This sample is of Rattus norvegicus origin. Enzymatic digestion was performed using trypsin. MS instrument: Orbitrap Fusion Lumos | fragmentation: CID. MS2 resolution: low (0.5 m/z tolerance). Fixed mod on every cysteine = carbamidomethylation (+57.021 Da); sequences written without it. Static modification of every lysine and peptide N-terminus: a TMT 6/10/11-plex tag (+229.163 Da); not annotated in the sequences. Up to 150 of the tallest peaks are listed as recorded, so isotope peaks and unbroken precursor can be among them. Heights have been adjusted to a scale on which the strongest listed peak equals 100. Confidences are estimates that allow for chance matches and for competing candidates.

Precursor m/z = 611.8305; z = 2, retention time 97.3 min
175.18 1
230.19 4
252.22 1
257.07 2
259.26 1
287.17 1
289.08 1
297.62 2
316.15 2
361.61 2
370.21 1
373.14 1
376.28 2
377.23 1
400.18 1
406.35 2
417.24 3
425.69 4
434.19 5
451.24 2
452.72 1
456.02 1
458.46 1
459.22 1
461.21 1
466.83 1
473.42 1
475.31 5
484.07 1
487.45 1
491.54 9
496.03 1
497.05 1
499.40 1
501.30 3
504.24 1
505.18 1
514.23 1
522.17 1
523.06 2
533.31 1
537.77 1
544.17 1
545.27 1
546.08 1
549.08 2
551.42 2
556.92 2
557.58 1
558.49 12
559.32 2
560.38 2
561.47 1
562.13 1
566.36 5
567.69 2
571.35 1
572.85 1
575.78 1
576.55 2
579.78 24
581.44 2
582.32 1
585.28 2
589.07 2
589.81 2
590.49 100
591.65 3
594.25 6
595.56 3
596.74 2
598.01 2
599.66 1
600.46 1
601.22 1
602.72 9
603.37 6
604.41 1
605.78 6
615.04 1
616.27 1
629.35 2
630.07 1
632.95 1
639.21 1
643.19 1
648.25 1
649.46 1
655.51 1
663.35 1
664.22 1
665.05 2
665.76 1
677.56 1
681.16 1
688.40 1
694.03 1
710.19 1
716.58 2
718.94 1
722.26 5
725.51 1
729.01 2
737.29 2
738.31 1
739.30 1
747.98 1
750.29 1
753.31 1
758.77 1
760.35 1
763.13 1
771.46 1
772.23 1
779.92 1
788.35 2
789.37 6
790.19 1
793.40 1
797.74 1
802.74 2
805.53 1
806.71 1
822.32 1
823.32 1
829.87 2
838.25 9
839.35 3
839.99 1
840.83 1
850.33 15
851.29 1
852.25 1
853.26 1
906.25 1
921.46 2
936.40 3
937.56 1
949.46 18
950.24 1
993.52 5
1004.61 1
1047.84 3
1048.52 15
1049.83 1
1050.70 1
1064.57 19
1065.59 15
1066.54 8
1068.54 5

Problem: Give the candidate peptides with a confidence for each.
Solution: GFCQQVVR - high

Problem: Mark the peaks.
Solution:
- y2-NH3, 257.07
- a2, 406.35
- b2-NH3, 417.24
- b2, 434.19
- y4, 501.30
- a3, 566.36
- b3, 594.25
- prec-H2O²⁺, 602.72
- b4, 722.26
- y6, 789.37
- y6 iso1, 790.19
- b5, 850.33
- b5 iso1, 851.29
- y7, 936.40
- y7 iso1, 937.56
- b6, 949.46
- b7, 1048.52

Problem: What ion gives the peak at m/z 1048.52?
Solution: The peak at m/z 1048.52 comes from b7, that is, the first 7 residues (GFCQQVV), charge 1+.

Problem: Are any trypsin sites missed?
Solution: No site was missed.